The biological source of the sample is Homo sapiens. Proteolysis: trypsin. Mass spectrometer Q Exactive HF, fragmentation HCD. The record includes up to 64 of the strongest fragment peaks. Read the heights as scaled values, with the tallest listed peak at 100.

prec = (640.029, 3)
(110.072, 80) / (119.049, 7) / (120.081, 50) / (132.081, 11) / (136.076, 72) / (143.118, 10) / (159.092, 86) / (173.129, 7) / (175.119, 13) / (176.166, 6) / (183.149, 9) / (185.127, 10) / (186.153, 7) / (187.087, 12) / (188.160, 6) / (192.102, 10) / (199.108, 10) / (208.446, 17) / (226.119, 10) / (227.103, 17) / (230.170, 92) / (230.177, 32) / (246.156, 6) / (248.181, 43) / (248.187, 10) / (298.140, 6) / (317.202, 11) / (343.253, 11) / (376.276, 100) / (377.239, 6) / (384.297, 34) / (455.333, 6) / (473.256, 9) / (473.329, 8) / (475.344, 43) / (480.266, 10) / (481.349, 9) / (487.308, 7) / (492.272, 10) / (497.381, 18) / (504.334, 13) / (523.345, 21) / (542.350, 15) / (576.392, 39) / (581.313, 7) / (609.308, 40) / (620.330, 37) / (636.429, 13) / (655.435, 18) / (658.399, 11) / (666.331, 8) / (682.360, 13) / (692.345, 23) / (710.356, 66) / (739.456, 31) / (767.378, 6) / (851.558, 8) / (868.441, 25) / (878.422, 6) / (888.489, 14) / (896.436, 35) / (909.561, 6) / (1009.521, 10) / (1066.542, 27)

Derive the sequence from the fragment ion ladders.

Charge 3+ and m/z 640.029 put the neutral mass of the precursor at 1917.065 Da.

y ladder (C-terminus first), start = water + proton (19.018):
y1 376.276: +357.258 = K(+229.16)
y2 475.344: +99.068 = V
y3 576.392: +101.048 = T
y4 739.456: +163.064 = Y
y6 909.561: +170.105 = possibly A + V, or G + L/I (order not shown)
Mass difference, last y ion to MH+: 1008.51 = an open gap

Stepping through the b ions from the N-terminus, beginning from a proton (1.007):
b1 317.202: +316.195 = S with the terminal +229.16
b2 480.266: +163.064 = Y
b3 609.308: +129.042 = E
b4 710.356: +101.048 = T
b5 896.436: +186.080 = W
b6 1009.521: +113.085 = L/I
b7 1066.542: +57.021 = G

The complement of y 739.456 lies 113.08 from b 1066.542: L/I

Matched peptide: [TMT6plex]-SYETWIGIYTVK[TMT6plex]. Calculated mass: 1917.065 Da. Note that the steps do not separate L from I.

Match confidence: 0.99
Assignments: 136.076 imm Y | 159.092 imm W | 230.170 cleaved tag | 317.202 b1+ | 376.276 y1+ | 475.344 y2+ | 480.266 b2+ | 576.392 y3+ | 581.313 a3+ | 609.308 b3+ | 682.360 a4+ | 692.345 b4-H2O+ | 710.356 b4+ | 739.456 y4+ | 868.441 a5+ | 878.422 b5-H2O+ | 896.436 b5+ | 909.561 y6+ | 1009.521 b6+ | 1066.542 b7+